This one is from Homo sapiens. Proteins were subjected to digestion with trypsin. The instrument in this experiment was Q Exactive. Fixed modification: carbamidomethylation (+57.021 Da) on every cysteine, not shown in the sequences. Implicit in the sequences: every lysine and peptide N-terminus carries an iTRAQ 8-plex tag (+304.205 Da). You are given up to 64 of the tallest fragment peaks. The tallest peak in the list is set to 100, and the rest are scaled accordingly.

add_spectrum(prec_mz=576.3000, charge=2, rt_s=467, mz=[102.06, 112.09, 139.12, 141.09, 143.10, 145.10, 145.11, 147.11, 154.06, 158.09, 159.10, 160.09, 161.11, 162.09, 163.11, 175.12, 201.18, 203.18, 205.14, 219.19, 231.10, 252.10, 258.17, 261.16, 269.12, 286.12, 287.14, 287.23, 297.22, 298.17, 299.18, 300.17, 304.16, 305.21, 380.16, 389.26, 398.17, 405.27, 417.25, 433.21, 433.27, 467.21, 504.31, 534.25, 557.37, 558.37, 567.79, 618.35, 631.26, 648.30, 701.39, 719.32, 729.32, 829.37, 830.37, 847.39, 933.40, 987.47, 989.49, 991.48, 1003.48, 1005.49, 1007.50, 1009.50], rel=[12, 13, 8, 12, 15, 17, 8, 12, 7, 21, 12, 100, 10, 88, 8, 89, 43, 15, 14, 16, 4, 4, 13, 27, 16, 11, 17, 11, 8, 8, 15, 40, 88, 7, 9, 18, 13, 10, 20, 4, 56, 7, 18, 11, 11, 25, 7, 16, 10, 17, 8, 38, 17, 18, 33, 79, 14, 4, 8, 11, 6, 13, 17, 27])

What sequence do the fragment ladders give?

Precursor neutral mass is 1150.585 Da (m/z 576.3000, charge state 2+).

y series, read from the C-terminus, starting from water plus a proton (19.018):
y1 175.12: +156.10 = R
y2 304.16: +129.04 = E
y3 433.21: +129.05 = E
y4 534.25: +101.04 = T
y5 648.30: +114.05 = N
From the last y ion to the intact peptide (MH+): 503.29 = a gap (could be A + Q, after taking off the terminal +304.21, in either order)

The b ladder begins at 1.007 (a proton) and is read from the N-terminus:
b1 433.27: +432.26 = Q with the terminal +304.21
b2 504.31: +71.04 = A
b3 618.35: +114.04 = N

The matching peptide is QANTEER; 1150.589 Da is its calculated mass.

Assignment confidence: confident, 99%
Fragment matches: 102.06: imm E, 112.09: imm R-NH3, 158.09: y1-NH3, 175.12: y1, 287.14: y2-NH3, 304.16: y2, 405.27: a1, 433.21: y3, 433.27: b1, 504.31: b2, 534.25: y4, 567.79: prec-NH3²⁺, 618.35: b3, 631.26: y5-NH3, 648.30: y5, 701.39: b4-H2O